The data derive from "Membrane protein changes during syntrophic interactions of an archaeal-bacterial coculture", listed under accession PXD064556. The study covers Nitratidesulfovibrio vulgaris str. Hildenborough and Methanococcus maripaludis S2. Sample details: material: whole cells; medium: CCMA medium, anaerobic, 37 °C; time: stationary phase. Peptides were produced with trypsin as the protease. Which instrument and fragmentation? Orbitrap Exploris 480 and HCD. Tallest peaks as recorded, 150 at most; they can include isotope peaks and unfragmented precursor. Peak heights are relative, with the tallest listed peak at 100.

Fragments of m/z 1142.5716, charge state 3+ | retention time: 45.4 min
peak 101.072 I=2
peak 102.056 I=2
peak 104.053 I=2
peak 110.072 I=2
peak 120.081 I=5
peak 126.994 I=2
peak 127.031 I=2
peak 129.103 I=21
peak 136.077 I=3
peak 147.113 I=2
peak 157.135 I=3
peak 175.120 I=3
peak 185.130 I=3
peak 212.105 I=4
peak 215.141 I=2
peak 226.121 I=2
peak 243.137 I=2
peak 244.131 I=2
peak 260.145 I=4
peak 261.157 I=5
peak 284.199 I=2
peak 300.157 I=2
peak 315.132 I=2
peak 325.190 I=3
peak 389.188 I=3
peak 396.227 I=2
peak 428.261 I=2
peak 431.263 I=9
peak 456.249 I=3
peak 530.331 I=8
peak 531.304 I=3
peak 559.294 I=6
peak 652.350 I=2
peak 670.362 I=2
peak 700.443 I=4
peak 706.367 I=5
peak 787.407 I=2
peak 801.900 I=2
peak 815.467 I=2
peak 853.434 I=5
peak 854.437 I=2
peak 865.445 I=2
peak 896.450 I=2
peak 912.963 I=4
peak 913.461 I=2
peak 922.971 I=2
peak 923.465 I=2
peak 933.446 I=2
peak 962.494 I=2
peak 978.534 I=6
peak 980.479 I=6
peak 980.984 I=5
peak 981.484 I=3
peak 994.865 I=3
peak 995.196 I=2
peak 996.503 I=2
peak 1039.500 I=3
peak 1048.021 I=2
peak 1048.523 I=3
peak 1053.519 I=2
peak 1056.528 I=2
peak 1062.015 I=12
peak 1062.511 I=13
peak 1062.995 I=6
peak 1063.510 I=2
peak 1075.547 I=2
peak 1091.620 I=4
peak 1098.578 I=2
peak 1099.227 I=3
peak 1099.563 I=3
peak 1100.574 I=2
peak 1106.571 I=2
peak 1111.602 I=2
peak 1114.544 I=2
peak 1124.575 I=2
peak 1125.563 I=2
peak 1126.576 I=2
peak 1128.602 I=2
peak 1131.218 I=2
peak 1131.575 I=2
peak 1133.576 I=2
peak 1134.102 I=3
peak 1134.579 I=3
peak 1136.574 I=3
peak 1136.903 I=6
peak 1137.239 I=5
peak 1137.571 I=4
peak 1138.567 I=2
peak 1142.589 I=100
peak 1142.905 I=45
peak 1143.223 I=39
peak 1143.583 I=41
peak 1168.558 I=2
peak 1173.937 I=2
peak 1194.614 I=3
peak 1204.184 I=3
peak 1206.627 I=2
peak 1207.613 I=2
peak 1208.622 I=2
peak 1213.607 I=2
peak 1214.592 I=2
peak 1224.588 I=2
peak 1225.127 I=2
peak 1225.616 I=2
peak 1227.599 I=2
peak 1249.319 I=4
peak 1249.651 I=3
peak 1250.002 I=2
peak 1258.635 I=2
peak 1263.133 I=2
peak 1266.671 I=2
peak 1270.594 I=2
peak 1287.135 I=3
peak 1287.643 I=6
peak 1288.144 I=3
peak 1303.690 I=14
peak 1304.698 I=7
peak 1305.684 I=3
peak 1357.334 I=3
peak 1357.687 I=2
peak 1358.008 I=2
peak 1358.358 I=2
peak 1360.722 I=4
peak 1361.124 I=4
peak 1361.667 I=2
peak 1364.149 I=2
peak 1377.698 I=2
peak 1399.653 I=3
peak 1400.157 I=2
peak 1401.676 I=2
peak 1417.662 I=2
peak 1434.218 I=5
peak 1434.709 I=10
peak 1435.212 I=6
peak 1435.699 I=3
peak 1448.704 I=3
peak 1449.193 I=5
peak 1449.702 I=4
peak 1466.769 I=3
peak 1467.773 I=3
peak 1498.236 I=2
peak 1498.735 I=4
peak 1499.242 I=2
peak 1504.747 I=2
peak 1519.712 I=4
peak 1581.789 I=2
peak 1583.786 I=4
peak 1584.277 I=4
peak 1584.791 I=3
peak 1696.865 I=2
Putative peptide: MKEGIFFGEGMKFVKDDYPDIYDAVVGLNK
Conf.: 99%
Runners-up: none
Modified residues: none
Precursor mass error: +6.0 ppm
Backbone bonds with an ion: 22 of 29
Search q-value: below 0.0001
Protein match: Carboxymuconolactone decarboxylase-like domain-containing protein (MMP1156, Q6LY37)
Taxon: Methanococcus maripaludis
Neutral mass: 3424.693 Da
Assignments: y1 147.113; y2 261.157; y4 431.263; y5 530.331; y7 700.443; y8 815.467; y9 978.534; y10 1091.620; y11 1206.627; y12 1303.690; y12^2 652.350; y13 1466.769; y14 1581.789; y16^2 912.963; y17^2 962.494; y22^2 1258.635; y23^2 1287.135; y25^2 1434.218; y28^2 1583.786; b2 260.145; b3 389.188; b5 559.294; b6 706.367; b7 853.434; b9 1039.500; b15^2 865.445; b16^2 922.971; b17^2 980.479; b18^2 1062.015; b21^2 1224.588; b25^2 1448.704; b26^2 1498.236; y1-H2O 129.103; y2-NH3 244.131; precursor-H2O^3 1136.574; EGI internal 300.157; imm(E) 102.056; imm(M) 104.053; imm(F) 120.081; imm(Y) 136.077; b7+i 854.437; y16^2+i 913.461; b16^2+i 923.465; b17^2+i 980.984; b17^2+2i 981.484; b18^2+i 1062.511; precursor-H2O^3+i 1136.903; precursor-H2O^3+2i 1137.239; precursor-H2O^3+3i 1137.571; y23^2+i 1287.643; y23^2+2i 1288.144; y12+i 1304.698; y25^2+i 1434.709; y25^2+2i 1435.212; b25^2+i 1449.193; b25^2+2i 1449.702; y13+i 1467.773; b26^2+i 1498.735; b26^2+2i 1499.242; y28^2+i 1584.277; y28^2+2i 1584.791